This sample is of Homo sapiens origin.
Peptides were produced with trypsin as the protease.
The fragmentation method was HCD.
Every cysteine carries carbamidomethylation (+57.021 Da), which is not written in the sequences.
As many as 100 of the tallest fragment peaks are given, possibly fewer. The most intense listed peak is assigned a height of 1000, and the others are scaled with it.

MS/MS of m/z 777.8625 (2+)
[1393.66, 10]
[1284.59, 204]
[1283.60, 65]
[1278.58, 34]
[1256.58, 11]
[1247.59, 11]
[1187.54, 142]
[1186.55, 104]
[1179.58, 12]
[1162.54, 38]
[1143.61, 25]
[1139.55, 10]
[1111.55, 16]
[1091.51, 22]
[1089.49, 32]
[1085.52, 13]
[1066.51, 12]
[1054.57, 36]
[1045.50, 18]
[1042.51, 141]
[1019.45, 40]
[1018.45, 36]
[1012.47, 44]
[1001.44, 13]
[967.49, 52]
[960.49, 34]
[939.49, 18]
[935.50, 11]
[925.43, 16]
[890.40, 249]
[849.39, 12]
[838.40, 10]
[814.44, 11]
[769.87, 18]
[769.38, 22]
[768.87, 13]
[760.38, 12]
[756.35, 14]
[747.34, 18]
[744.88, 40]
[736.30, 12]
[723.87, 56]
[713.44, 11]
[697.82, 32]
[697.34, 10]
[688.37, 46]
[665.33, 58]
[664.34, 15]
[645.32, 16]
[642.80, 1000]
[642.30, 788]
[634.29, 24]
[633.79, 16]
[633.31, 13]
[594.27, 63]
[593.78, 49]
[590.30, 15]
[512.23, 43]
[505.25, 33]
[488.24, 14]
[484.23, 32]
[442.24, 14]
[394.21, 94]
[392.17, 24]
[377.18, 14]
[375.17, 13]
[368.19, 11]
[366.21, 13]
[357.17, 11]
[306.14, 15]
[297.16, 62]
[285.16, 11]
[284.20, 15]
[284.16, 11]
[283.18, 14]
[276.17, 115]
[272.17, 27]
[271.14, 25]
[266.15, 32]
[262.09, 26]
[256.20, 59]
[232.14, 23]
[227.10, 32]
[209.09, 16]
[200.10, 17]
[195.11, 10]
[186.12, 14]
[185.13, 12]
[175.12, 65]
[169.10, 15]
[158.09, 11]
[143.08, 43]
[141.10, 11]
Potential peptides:
  AAQPPAQ[Deamidated]PCQLCGR (confidence 0.98)
Precursor error: +1.6 ppm
Share of listed intensity explained: 48%
Bond coverage: 10 of 13
Protein match: Zinc finger protein 428 (ZNF428, Q96B54)
Protein positions: 85-98
Organism: Homo sapiens
Order taken from the database: P5-A6, P8-C9
Assigned peaks: 175.12: y1; 232.14: y2; 392.17: y3; 505.25: y4; 633.31: y5; 890.40: y7; 1019.45: y8; 1187.54: y10; 594.27: y10^2; 1284.59: y11; 642.80: y11^2; 143.08: b2; 271.14: b3; 368.19: b4; 665.33: b7; 158.09: y1-NH3; 634.29: y11-NH3^2; 768.87: parent-H2O^2; 141.10: int. PA-CO; 169.10: int. PA; 195.11: int. PP; 200.10: int. AQ; 227.10: int. Q[Deamidated]P; 266.15: int. PPA; 297.16: int. AQP; 394.21: int. AQPP